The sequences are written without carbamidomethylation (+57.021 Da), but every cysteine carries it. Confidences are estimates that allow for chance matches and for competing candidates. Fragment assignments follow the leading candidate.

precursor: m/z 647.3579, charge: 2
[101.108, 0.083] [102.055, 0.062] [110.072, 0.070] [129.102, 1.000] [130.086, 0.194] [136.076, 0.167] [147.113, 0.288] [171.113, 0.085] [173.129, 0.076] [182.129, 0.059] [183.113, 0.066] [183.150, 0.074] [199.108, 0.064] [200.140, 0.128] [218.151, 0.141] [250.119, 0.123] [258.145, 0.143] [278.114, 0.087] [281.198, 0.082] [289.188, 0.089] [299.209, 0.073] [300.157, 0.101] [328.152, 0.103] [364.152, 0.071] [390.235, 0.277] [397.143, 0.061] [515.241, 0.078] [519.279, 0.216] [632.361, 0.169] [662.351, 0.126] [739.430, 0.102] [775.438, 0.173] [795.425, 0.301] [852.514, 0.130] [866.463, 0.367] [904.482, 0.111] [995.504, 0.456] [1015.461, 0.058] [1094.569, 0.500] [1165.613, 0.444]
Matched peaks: 147.113: y1 | 218.151: y2 | 289.188: y3 | 390.235: y4 | 519.279: y5 | 632.361: y6 | 795.425: y7 | 866.463: y8 | 995.504: y9 | 1094.569: y10 | 1165.613: y11 | 200.140: b2 | 299.209: b3 | 662.351: b6 | 775.438: b7 | 904.482: b8 | 129.102: y1-H2O | 130.086: y1-NH3 | 182.129: b2-H2O | 183.113: b2-NH3 | 281.198: b3-H2O | 101.108: a1 | 171.113: internal AV | 300.157: internal AVE | 364.152: internal EAY | 102.055: E immonium | 136.076: Y immonium
Ranking: {"KAVEAYIETAAK": "99%"}
Modifications: none
Bond coverage: 11 of 11
Neutral mass: 1292.701 Da
Order not shown by the fragments: none

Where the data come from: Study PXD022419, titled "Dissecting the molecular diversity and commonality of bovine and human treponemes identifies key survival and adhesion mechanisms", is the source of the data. Digest: trypsin. MS used: Q Exactive.